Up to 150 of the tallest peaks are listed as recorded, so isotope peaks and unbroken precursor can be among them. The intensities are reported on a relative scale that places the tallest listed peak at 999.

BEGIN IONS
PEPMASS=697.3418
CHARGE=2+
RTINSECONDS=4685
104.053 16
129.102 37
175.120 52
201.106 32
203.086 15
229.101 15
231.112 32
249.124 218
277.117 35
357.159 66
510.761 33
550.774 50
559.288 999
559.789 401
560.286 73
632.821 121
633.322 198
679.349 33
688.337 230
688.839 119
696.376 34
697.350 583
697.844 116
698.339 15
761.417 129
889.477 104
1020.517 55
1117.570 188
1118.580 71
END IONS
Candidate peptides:
1. EFPMQKEEVTR (99%)
Modified residues: none | Molecular formula: C60H96N16O20S | Theoretical neutral mass: 1392.6708 Da | Explained intensity: 79% | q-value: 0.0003 | Protein: Transcription-repair-coupling factor (mfd, Q88KZ1) | Position in protein: 216-226
Annotated peaks: 104.053 immonium M, 175.120 y1, 201.106 PM-CO internal, 229.101 PM internal, 249.124 a2, 277.117 b2, 357.159 PMQ internal, 510.761 y8²⁺, 550.774 y9-NH3²⁺, 559.288 y9²⁺, 559.789 y9²⁺ iso1, 560.286 y9²⁺ iso2, 632.821 y10²⁺, 633.322 y5, 688.337 precursor-H2O²⁺, 688.839 precursor-H2O²⁺ iso1, 761.417 y6, 889.477 y7, 1020.517 y8, 1117.570 y9, 1118.580 y9 iso1

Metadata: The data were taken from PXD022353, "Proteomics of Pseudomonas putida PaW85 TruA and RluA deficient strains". The sample under study is from Pseudomonas putida KT2440. Digestion protease: trypsin. What were the spectra measured on? LTQ Orbitrap XL.